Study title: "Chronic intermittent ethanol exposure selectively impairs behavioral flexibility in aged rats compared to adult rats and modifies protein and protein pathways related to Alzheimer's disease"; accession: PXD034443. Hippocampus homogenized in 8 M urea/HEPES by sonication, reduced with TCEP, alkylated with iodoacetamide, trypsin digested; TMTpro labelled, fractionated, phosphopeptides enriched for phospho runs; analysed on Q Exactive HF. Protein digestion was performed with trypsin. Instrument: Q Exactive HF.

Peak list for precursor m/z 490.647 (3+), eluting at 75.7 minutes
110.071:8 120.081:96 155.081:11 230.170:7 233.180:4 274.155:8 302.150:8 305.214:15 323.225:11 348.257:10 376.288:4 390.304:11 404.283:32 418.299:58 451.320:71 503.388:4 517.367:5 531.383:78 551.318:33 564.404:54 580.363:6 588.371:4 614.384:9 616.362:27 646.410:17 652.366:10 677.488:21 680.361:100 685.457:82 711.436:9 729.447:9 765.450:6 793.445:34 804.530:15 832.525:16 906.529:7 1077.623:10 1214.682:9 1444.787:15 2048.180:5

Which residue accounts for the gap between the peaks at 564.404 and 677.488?
The spacing comes out at 113.084. That corresponds to leucine or isoleucine (L/I), residue mass 113.084.

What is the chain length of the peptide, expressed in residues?
Length: 7 residues.

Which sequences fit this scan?
[TMTpro]-VM[Oxidation]ELLLK[TMTpro]
P(correct): 0.90
Also possible: [TMTpro]-VM[Oxidation]EIILK[TMTpro] (prob. 0.05)
Mass alone cannot separate the I and L versions.

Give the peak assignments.
b3 = 680.361, y1 = 451.320, y2 = 564.404, b4 = 793.445, b2 = 551.318, b1 = 404.283, b3-CH4SO = 616.362, y3 = 677.488, intact tag = 305.214, a3 = 652.366, b4-CH4SO = 729.447, b5 = 906.529, a4 = 765.450, a1 = 376.288

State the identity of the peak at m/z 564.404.
m/z 564.404 is labelled y2, which refers to the last 2 residues (LK), charge 1+.

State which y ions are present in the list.
y1, y2 and y3.

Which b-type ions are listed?
b1, b2, b3, b4 and b5.

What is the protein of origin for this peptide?
Ankyrin-3 (Ank3, O70511), residues 423 to 429 (shared; other genes: 3).